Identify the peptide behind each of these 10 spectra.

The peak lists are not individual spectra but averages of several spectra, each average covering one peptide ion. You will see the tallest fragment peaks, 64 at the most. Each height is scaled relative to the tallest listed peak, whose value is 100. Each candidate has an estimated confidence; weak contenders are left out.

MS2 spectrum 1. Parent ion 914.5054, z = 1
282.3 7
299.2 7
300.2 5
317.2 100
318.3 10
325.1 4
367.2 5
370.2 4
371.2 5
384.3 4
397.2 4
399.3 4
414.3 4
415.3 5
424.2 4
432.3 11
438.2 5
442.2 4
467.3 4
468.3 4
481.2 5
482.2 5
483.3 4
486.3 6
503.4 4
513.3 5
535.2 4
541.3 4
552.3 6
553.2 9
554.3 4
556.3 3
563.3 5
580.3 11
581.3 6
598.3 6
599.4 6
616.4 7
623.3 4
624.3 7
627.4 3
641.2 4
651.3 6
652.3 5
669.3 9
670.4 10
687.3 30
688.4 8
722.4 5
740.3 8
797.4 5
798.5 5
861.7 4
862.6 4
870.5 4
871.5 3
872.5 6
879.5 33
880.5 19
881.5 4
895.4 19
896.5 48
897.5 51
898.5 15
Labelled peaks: 317.2: y3 +AAR, 432.3: y4 +D, 687.3: y7 +ALA, 670.4: y7-NH3, 580.3: b6-H2O, 669.3: b7 or y7-H2O, 896.5: p-H2O, 897.5: p-NH3, 688.4: y7 iso1
Proposed sequence: VQALADAAR
Confidence in the match: confident
Calculated monoisotopic mass: 913.4981 Da
Backbone bonds with an ion: 3 of 8
Residues the ladder does not order: V1-Q2, A3-A5, A7-R9

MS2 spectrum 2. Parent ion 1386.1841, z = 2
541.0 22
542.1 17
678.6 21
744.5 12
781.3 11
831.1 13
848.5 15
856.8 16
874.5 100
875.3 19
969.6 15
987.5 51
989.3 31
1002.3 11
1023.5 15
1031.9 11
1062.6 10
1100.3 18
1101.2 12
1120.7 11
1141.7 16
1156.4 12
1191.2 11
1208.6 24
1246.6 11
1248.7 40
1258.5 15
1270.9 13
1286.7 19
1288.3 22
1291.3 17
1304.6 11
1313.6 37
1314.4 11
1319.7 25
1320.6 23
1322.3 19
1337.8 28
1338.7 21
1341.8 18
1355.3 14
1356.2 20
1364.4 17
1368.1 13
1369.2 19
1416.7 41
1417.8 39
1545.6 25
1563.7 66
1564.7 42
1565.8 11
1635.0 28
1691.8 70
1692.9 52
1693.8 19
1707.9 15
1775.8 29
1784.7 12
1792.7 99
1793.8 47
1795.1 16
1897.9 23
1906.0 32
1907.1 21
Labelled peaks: 874.5: y7, 987.5: y8 +I, 1319.7: y11 +GC[Carbamidomethyl]D, 1416.7: y12 +P, 1563.7: y13 +F, 1691.8: y15 +GA, 1792.7: y16 +T, 1906.0: y17 +I, 1208.6: b12, 1784.7: b17, 1897.9: b18 +I, 1248.7: b23^2, 1313.6: b24^2 +E, 969.6: y8-H2O, 1775.8: y16-NH3, 1191.2: y21-H2O^2, 848.5: b8-H2O, 1062.6: b10-H2O, 1120.7: b11-NH3, 1320.6: y11 iso1, 1417.8: y12 iso1, 1564.7: y13 iso1, 1692.9: y15 iso1, 1793.8: y16 iso1, 1907.1: y17 iso1
Proposed sequence: TVATAQFFITGAFPGC[Carbamidomethyl]DIPVHHQEK
Confidence in the match: confident
Calculated monoisotopic mass: 2770.3537 Da
Backbone bonds with an ion: 10 of 24
Residues the ladder does not order: T1-F8, G11-A12, G15-D17, P19-Q23

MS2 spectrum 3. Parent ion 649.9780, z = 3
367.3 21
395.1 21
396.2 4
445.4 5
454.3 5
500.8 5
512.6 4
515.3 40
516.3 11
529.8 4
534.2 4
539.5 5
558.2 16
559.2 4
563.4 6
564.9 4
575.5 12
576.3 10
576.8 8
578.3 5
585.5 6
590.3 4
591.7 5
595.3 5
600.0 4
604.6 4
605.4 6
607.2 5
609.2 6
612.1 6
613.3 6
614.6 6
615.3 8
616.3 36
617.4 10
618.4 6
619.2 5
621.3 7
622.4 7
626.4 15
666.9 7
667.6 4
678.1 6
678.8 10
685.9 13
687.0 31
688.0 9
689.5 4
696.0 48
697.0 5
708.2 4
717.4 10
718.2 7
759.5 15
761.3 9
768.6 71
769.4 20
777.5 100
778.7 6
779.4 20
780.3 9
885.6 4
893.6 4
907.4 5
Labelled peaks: 515.3: y4, 616.3: y5 +T, 779.4: y6 +Y, 907.4: y7 +Q, 696.0: y12^2, 777.5: y13^2 +Y, 395.1: b4, 558.2: b5 +Y, 717.4: b13^2, 761.3: y6-H2O, 687.0: y12-H2O^2, 396.2: b4 iso1, 516.3: y4 iso1, 559.2: b5 iso1, 617.4: y5 iso1, 780.3: y6 iso1
Proposed sequence: Q[Gln->pyro-Glu]IGIYSPNGQQYTPQDR
Confidence in the match: fairly confident
Calculated monoisotopic mass: 1946.9123 Da
Backbone bonds with an ion: 6 of 16
Residues the ladder does not order: Q1-I4, S6-Q10, P14-R17

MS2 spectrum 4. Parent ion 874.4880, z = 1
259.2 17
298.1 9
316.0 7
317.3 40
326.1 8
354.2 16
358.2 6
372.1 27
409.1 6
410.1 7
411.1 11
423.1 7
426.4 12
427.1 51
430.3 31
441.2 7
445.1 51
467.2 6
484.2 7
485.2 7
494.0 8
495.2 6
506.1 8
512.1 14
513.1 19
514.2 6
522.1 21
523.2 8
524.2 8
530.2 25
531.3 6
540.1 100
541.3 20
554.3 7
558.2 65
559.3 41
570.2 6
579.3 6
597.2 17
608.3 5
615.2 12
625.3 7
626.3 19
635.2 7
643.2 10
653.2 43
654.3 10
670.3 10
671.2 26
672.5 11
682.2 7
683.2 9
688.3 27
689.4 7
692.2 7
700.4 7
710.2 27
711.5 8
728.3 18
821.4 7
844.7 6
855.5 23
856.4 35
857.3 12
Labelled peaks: 317.3: y3 +LGK, 430.3: y4 +I, 688.3: y6 +EE, 445.1: b4, 558.2: b5 +I, 671.2: b6 +L, 728.3: b7 +G, 670.3: y6-H2O, 427.1: b4-H2O, 540.1: b5-H2O, 653.2: b6-H2O, 530.2: a5, 643.2: a6, 856.4: p-H2O, 654.3: b6-H2O iso1, 689.4: y6 iso1
Proposed sequence: SVEEILGK
Confidence in the match: confident
Calculated monoisotopic mass: 873.4807 Da
Backbone bonds with an ion: 5 of 7
Residues the ladder does not order: S1-V2

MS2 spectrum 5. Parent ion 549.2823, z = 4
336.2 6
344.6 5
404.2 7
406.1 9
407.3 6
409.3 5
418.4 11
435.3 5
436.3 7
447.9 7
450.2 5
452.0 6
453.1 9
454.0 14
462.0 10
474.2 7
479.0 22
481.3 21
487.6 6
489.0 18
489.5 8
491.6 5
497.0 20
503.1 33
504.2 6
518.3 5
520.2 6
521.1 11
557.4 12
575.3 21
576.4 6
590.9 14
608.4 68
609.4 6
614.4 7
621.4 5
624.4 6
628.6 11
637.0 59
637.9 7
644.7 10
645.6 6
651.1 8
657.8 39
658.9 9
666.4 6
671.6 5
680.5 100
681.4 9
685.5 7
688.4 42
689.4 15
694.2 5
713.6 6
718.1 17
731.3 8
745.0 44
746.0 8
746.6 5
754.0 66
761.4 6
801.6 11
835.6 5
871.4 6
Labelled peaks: 608.4: y10^2, 406.1: y10^3, 637.0: y11^2 +G, 680.5: y12^2 +S, 454.0: y12^3, 754.0: y13^2 +F, 503.1: y13^3, 651.1: y17^3, 474.2: b4, 575.3: b5 +T, 688.4: b6 +L, 418.4: b7^2 +F, 462.0: b8^2 +S, 801.6: y14-H2O^2, 481.3: b9-H2O^2, 576.4: b5 iso1, 689.4: b6 iso1
Proposed sequence: RSVMTLFSGPTDIYSHQVR
Confidence in the match: fairly confident
Calculated monoisotopic mass: 2193.1001 Da
Backbone bonds with an ion: 7 of 18
Residues the ladder does not order: R1-S2, V3-M4, P10-R19

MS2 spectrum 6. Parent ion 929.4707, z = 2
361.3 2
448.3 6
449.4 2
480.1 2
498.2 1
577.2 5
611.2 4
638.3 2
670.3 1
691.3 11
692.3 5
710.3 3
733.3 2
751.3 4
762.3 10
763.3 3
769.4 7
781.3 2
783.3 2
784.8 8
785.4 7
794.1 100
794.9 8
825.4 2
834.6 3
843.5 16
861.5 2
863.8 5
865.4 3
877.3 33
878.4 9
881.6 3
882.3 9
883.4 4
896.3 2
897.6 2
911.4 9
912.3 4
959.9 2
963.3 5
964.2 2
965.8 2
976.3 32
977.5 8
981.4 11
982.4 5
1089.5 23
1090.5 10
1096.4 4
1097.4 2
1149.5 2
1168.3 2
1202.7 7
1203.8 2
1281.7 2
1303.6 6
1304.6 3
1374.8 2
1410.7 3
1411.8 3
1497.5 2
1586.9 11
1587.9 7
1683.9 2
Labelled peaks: 361.3: y2 +WR, 448.3: y3 +S, 577.2: y4 +E, 691.3: y5 +N, 762.3: y6 +A, 877.3: y7 +D, 976.3: y8 +V, 1089.5: y9 +I, 1202.7: y10 +L, 1303.6: y11 +T, 1586.9: y14 +PDA, 794.1: y14^2, 843.5: y15^2 +V, 769.4: b8, 882.3: b9 +I, 981.4: b10 +V, 1096.4: b11 +D, 1281.7: b13 +AN, 1410.7: b14 +E, 1683.9: b16 +SW, 784.8: y14-H2O^2, 638.3: b7-H2O, 751.3: b8-H2O, 865.4: b9-NH3, 1149.5: b12-H2O, 449.4: y3 iso1, 692.3: y5 iso1, 763.3: y6 iso1, 878.4: y7 iso1, 883.4: b9 iso1, 982.4: b10 iso1, 1090.5: y9 iso1, 1097.4: b11 iso1, 1203.8: y10 iso1, 1304.6: y11 iso1, 1587.9: y14 iso1
Proposed sequence: TAVPDATLIVDANESWR
Confidence in the match: confident
Calculated monoisotopic mass: 1856.9268 Da
Backbone bonds with an ion: 13 of 16
Residues the ladder does not order: T1-A2, P4-A6

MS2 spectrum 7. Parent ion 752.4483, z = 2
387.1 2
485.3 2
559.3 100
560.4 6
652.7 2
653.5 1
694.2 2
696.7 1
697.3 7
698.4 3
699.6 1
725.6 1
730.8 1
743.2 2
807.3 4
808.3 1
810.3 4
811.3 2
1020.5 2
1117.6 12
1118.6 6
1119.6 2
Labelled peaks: 697.3: y7, 810.3: y8 +I, 1020.5: y10 +PI, 1117.6: y11 +P, 559.3: y11^2, 387.1: b4, 694.2: b7 +PPI, 807.3: b8 +I, 698.4: y7 iso1, 808.3: b8 iso1, 811.3: y8 iso1, 1118.6: y11 iso1
Proposed sequence: SLGEPPIIPVAAAIR
Confidence in the match: fairly confident
Calculated monoisotopic mass: 1502.8821 Da
Backbone bonds with an ion: 4 of 14
Residues the ladder does not order: S1-E4, P6-I7, P9-R15

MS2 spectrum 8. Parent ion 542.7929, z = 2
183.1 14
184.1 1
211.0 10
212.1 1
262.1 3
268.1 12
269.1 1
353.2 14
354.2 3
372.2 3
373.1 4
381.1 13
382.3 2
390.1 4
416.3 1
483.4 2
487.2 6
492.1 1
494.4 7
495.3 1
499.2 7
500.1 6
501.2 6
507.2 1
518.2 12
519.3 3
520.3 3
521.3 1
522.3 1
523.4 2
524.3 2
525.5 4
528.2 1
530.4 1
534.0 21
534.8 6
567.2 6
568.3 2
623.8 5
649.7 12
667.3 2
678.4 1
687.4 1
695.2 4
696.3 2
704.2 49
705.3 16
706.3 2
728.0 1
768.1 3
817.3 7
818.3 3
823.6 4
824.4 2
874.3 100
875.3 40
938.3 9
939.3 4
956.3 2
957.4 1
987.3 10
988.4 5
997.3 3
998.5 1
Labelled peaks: 262.1: y2 +DK, 390.1: y3 +Q, 518.2: y4 +Q, 704.2: y5 +W, 817.3: y6 +L, 874.3: y7 +G, 987.3: y8 +L, 211.0: b2 +PL, 268.1: b3 +G, 381.1: b4 +L, 567.2: b5 +W, 695.2: b6 +Q, 938.3: b8 +QD, 373.1: y3-NH3, 183.1: a2, 667.3: a6, 534.0: p-H2O^2, 382.3: b4 iso1, 519.3: y4 iso1, 568.3: b5 iso1, 696.3: b6 iso1, 705.3: y5 iso1, 818.3: y6 iso1, 875.3: y7 iso1, 939.3: b8 iso1, 988.4: y8 iso1
Proposed sequence: PLGLWQQDK
Confidence in the match: confident
Calculated monoisotopic mass: 1083.5713 Da
Backbone bonds with an ion: 8 of 8
Residues the ladder does not order: none

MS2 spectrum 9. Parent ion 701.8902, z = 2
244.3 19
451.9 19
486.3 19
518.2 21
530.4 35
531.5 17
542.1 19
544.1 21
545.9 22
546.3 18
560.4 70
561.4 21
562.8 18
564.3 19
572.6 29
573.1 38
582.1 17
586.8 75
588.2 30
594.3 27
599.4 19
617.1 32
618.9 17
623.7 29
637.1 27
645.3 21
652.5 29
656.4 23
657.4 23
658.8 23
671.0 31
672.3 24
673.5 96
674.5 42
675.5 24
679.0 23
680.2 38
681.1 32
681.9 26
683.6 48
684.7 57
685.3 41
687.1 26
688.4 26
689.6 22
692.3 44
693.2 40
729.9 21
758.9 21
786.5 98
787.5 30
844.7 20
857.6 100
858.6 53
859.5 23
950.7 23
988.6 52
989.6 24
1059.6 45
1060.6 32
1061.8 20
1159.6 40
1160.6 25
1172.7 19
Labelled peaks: 244.3: y2 +PK, 560.4: y4 +C[Carbamidomethyl]R, 673.5: y5 +L, 786.5: y6 +L, 857.6: y7 +A, 988.6: y8 +M, 1059.6: y9 +A, 530.4: y9^2, 1172.7: y10 +I, 586.8: y10^2, 652.5: y11^2 +M, 546.3: b5, 1159.6: b10, 656.4: y5-NH3, 599.4: b6-H2O, 518.2: a5, 561.4: y4 iso1, 674.5: y5 iso1, 787.5: y6 iso1, 858.6: y7 iso1, 989.6: y8 iso1, 1060.6: y9 iso1, 1160.6: b10 iso1
Proposed sequence: VMIAMALLC[Carbamidomethyl]RPK
Confidence in the match: confident
Calculated monoisotopic mass: 1401.7659 Da
Backbone bonds with an ion: 9 of 11
Residues the ladder does not order: C9-R10, P11-K12

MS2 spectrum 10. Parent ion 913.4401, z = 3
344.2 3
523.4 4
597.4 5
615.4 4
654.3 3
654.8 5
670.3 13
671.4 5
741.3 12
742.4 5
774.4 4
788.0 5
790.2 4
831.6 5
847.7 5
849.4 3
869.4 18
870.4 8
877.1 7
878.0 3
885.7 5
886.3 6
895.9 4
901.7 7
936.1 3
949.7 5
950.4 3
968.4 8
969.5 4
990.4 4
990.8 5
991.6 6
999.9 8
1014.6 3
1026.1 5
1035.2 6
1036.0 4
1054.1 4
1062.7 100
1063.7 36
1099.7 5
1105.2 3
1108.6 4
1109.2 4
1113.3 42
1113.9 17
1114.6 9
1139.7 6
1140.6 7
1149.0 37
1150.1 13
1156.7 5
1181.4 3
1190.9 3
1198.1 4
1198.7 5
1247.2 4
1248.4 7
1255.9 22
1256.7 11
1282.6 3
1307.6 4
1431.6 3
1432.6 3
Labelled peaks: 670.3: y5, 741.3: y6 +A, 869.4: y7 +Q, 968.4: y8 +V, 1307.6: y11 +PEL, 949.7: y16^2, 1062.7: y18^2 +PE, 1113.3: y19^2 +T, 1149.0: y20^2 +A, 1198.1: y21^2 +V, 1255.9: y22^2 +D, 344.2: b3 +VED, 615.4: b6 +VAT, 1431.6: b13, 1035.2: b19^2, 1108.6: b20^2 +F, 1282.6: b23^2 +YNA, 950.4: y8-H2O, 671.4: y5 iso1, 742.4: y6 iso1, 870.4: y7 iso1, 969.5: y8 iso1, 1432.6: b13 iso1
Proposed sequence: VEDVATPEGFDRDPELVQAFYNAR
Confidence in the match: confident
Calculated monoisotopic mass: 2737.2984 Da
Backbone bonds with an ion: 13 of 23
Residues the ladder does not order: V1-E2, P7-E8, G9-D13, P14-L16, Y21-A23

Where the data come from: The sample comes from Escherichia coli. The method of fragmentation was CID. The fragment scans are low resolution (about ±0.5 m/z).